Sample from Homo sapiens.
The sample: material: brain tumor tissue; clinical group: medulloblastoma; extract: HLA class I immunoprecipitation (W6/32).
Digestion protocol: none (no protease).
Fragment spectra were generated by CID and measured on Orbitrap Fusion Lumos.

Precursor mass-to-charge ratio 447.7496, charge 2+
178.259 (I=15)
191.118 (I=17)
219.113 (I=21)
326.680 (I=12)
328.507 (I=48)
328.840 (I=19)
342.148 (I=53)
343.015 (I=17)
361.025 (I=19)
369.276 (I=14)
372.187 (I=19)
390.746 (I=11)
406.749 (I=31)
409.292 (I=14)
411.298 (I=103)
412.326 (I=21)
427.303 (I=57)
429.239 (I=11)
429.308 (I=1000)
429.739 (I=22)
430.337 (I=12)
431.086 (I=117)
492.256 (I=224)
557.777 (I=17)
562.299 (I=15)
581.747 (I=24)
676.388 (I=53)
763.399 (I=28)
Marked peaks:
a2: 191.118
b2: 219.113
y6: 676.388
b7: 763.399
Sequence: FASTKEVL
Reliability: 65%
Alternatives: something else (35%)
Neutral mass: 893.485 Da